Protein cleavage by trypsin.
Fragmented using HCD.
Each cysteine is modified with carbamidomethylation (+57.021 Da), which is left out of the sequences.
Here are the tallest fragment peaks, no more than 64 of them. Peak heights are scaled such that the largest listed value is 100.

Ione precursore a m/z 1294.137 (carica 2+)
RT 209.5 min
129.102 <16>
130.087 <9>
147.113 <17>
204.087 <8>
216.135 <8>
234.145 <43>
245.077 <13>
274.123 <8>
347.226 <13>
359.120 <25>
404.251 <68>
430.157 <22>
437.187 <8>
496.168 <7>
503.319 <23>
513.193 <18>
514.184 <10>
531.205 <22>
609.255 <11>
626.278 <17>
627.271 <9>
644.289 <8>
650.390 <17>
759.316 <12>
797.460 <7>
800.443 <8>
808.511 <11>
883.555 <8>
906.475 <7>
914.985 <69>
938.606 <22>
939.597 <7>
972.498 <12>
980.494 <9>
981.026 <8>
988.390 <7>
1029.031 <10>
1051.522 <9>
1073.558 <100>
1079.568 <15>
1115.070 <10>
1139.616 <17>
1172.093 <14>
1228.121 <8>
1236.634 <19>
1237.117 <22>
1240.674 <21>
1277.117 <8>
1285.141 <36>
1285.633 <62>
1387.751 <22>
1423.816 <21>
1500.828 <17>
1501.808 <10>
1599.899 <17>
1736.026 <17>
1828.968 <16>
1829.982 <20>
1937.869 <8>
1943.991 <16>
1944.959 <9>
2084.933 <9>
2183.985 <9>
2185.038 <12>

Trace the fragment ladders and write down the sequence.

The precursor is at m/z 1294.137, its charge is 2+, and its neutral mass is 2586.259 Da.

y ladder from the C-terminus, baseline water + proton = 19.018:
y1 147.113: +128.095 = K
y2 234.145: +87.032 = S
y3 347.226: +113.081 = L/I
y4 404.251: +57.025 = G
y5 503.319: +99.068 = V
y6 650.390: +147.071 = F
y7 797.460: +147.070 = F
y? 1139.616: +342.156 = residues not identified by this step
y? 1240.674: +101.058 = T
y? 1387.751: +147.077 = F
y? 1500.828: +113.077 = L/I
y? 1599.899: +99.071 = V
y? 1828.968: +229.069 = maybe D + N; order not shown
y? 1943.991: +115.023 = D
Mass difference, last y ion to MH+: 643.28 = residues not identified by this step

The b ions, taken from the N-terminus, build up from a proton (1.007):
b2 245.077: +244.070 = maybe D + E, or M(+15.99) + P; order not shown
b3 359.120: +114.043 = N
b4 430.157: +71.037 = A
b5 531.205: +101.048 = T
b6 644.289: +113.084 = L/I
b7 759.316: +115.027 = D
b? 988.390: +229.074 = maybe D + N; order not shown

From these steps alone: <gap 244.070>NATLD<gap 229.074>VLFT<gap 342.156>FFVGLSK. Read L as L or I.

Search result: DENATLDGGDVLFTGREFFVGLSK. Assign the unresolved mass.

DE weighs 244.070, for the gap of 244.070.
GGD weighs 229.070, for the gap of 229.074.
GRE weighs 342.165, for the gap of 342.156.
Calculated mass 2586.260 Da; observed 2586.259 Da.

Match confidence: high, 99%
Labelled peaks: 147.11 is y1; 234.15 is y2; 347.23 is y3; 404.25 is y4; 503.32 is y5; 650.39 is y6; 797.46 is y7; 1139.62 is y10; 1240.67 is y11; 1387.75 is y12; 1500.83 is y13; 1599.90 is y14; 800.44 is y14++; 1828.97 is y17; 914.99 is y17++; 1943.99 is y18; 972.50 is y18++; 1029.03 is y19++; 1079.57 is y20++; 1115.07 is y21++; 1172.09 is y22++; 1236.63 is y23++; 245.08 is b2; 359.12 is b3; 430.16 is b4; 531.21 is b5; 644.29 is b6; 759.32 is b7; 988.39 is b10; 1937.87 is b18; 2084.93 is b19; 2183.99 is b20; 129.10 is y1-H2O; 130.09 is y1-NH3; 216.14 is y2-H2O; 906.48 is y17-NH3++; 1228.12 is y23-NH3++; 513.19 is b5-H2O; 514.18 is b5-NH3; 626.28 is b6-H2O; 627.27 is b6-NH3; 1285.14 is prec-H2O++; 1285.63 is prec-NH3++; 1829.98 is y17 isotope